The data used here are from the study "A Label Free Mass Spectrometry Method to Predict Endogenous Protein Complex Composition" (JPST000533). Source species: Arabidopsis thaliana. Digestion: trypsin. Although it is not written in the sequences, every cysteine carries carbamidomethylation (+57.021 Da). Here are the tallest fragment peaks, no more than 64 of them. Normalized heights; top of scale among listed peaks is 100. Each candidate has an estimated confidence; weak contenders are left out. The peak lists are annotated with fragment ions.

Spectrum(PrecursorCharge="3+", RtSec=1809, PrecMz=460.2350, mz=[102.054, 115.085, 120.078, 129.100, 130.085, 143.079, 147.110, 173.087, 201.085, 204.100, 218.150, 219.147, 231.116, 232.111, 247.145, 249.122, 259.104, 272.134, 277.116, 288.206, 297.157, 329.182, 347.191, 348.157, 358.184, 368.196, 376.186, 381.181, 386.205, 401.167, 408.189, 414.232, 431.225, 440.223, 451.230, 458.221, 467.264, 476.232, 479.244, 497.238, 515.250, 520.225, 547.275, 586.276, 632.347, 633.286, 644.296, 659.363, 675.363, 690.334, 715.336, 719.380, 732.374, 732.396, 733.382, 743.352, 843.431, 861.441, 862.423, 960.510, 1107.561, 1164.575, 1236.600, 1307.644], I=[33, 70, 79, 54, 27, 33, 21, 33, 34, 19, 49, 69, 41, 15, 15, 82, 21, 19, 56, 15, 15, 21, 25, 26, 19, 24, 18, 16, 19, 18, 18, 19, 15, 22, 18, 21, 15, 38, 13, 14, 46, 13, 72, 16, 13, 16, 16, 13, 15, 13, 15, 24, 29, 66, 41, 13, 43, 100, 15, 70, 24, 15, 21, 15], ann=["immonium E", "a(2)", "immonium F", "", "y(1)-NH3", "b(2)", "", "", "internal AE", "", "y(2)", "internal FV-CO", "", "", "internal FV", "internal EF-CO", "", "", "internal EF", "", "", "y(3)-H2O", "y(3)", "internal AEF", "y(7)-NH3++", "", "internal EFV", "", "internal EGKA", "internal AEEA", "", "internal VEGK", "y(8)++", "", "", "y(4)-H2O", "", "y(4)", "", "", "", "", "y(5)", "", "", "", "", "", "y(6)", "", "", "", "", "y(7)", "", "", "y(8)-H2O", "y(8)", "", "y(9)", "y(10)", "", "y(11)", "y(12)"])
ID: AAEFVEGKAEEAK, secure, 99%
PTMs: none
Calculated monoisotopic mass: 1377.6776 Da
Cleavages seen: 11 of 12
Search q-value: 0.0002
Observed mass: 1377.683 Da
Residues the ladder does not order: A12-K13